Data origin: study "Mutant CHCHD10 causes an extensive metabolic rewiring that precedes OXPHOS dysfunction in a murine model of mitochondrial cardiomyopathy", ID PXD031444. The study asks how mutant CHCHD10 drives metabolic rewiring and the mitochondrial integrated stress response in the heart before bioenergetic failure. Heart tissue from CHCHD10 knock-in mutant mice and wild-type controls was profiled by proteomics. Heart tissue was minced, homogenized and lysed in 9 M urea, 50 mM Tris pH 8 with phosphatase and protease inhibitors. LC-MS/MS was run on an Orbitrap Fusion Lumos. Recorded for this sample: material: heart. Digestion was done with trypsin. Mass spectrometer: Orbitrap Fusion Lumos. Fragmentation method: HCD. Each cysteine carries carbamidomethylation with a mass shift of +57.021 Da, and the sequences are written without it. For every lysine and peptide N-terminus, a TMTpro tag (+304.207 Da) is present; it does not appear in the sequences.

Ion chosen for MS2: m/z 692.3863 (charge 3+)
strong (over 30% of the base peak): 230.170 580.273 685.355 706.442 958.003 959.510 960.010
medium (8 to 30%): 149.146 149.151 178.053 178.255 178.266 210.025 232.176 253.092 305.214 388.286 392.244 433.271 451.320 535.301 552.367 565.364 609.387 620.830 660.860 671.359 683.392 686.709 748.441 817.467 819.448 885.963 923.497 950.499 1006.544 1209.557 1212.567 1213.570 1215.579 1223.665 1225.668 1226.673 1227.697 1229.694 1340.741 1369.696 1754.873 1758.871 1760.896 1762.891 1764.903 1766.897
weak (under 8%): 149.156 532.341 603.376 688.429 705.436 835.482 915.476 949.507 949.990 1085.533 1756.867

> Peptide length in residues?
Residue count: 11.

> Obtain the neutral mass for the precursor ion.
2074.137 Da [(m/z − 1.00728) × 3].

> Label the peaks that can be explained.
- 706.442: y4
- 685.355: b7^2
- 580.273: b2
- 451.320: y1
- 748.441: y9^2
- 305.214: tag ion
- 1006.544: y7
- 620.830: b6^2
- 686.709: prec-NH3^3
- 609.387: y3
- 1369.696: b7
- 552.367: y2
- 817.467: y5-H2O
- 535.301: b4^2
- 835.482: y5
- 688.429: y4-H2O

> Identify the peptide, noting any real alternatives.
1) CDGKGNEPGTK - very high, 99%

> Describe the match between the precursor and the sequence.
The calculated m/z comes out at 692.3839, for an error of +3.5 ppm.

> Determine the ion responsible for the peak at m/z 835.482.
m/z 835.482 = y5; the last 5 residues (EPGTK), charge 1+.